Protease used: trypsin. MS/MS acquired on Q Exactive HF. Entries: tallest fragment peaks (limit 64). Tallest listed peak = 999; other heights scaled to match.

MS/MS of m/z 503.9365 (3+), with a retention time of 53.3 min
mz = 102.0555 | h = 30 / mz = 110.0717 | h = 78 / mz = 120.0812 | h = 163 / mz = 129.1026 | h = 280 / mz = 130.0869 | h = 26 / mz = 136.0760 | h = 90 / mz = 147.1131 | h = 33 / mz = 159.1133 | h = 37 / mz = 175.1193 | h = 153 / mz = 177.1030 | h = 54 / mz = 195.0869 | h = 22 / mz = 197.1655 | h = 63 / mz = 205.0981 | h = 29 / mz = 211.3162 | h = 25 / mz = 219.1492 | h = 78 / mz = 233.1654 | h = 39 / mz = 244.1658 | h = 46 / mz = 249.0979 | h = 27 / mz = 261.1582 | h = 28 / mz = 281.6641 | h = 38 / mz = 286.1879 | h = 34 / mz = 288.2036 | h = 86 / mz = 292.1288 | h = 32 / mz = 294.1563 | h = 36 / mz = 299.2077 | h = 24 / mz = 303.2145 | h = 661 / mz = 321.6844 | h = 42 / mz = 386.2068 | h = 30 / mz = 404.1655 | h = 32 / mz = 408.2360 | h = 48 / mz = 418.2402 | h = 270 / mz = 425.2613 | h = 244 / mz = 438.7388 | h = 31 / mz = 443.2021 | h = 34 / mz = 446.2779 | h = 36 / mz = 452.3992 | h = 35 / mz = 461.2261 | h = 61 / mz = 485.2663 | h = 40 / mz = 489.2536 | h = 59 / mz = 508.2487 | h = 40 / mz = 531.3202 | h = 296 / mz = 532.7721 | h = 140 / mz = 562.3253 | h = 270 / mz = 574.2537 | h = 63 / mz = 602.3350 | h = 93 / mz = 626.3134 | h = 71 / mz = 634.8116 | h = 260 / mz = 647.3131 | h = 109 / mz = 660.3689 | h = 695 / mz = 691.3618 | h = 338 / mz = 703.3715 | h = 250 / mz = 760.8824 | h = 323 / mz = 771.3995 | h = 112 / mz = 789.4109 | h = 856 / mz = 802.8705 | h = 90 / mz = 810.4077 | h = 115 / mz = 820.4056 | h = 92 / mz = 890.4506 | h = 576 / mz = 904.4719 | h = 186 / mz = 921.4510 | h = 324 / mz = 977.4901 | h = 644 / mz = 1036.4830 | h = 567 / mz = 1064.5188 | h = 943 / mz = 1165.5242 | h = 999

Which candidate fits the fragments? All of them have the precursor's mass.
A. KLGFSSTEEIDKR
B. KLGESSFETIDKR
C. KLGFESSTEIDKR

It's A: KLGFSSTEEIDKR.

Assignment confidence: very high, 99%
Fragment assignments: 102.0555 (immonium E); 120.0812 (immonium F); 175.1193 (y(1)); 177.1030 (internal GF-CO); 205.0981 (internal GF); 286.1879 (y(2)-NH3); 292.1288 (internal GFS); 299.2077 (b(3)); 303.2145 (y(2)); 321.6844 (y(5)-H2O^2); 386.2068 (y(6)-H2O^2); 418.2402 (y(3)); 446.2779 (b(4)); 489.2536 (y(8)^2); 531.3202 (y(4)); 532.7721 (y(9)^2); 602.3350 (b(6)-H2O); 634.8116 (y(11)^2); 660.3689 (y(5)); 691.3618 (y(12)^2); 703.3715 (b(7)-H2O); 771.3995 (y(6)-H2O); 789.4109 (y(6)); 890.4506 (y(7)); 977.4901 (y(8)); 1064.5188 (y(9))